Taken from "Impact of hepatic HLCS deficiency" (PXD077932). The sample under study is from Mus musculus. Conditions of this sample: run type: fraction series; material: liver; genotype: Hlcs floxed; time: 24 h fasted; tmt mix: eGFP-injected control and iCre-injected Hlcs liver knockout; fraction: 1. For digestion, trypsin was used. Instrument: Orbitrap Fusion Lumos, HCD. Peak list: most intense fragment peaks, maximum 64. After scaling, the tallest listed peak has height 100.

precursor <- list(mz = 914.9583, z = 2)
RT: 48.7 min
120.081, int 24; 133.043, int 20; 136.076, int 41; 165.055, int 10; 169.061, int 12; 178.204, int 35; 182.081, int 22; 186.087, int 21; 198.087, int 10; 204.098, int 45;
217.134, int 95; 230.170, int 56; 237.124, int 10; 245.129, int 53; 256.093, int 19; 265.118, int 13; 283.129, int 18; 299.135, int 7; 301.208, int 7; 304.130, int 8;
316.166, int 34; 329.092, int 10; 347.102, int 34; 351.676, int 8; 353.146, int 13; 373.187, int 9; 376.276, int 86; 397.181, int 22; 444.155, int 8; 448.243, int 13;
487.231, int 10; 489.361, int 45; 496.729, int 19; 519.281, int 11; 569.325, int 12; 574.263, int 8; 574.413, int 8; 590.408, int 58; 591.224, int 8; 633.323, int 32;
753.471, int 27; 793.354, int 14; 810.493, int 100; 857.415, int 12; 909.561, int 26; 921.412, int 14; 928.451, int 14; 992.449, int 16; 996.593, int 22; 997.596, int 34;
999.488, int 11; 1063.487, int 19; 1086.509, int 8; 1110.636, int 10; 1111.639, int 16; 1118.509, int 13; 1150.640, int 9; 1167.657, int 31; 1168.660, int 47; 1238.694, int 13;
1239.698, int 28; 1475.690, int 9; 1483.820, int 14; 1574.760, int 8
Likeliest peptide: [Acetyl]-SGC[Carbamidomethyl]PFAGNSVGYTLK[TMT6plex] [very strong]
Modifications: acetylation on the N-terminus, carbamidomethylation on C3 and a TMT 6/10/11-plex tag on K15 | Chemical formula: C78[13C]4H126N19[15N]O25S | Intensity explained: 47% | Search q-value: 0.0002 | Source protein: Tryptophan 2,3-dioxygenase (Tdo2, P48776) | Protein positions: 2-16 | Protein's organism: Mus musculus | Measured neutral mass: 1827.902 Da
Assigned peaks: imm F 120.081, imm C(cam) 133.043, imm Y 136.076, b2-H2O 169.061, cleaved tag 230.170, int PFA 316.166, b3-H2O 329.092, b3 347.102, int PFAG 373.187, y1 376.276, b4 444.155, int PFAGN 487.231, y2 489.361, int PFAGNS 574.263, y3 590.408, b5 591.224, y4 753.471, y5 810.493, y6 909.561, y7 996.593, y8 1110.636, y9-NH3 1150.640, y9 1167.657, y10 1238.694
Probably co-isolated: [TMT6plex]-AM[Oxidation]ANC[Carbamidomethyl]QAAQGQYVHTGSSGAAATQSLFTASYTY, 4+, precursor 915.42. Ions: y1 182.081, y2 283.129, b2 448.243, b3 519.281, b4 633.323, b5 793.354, b6 921.412, b7 992.449, b8 1063.487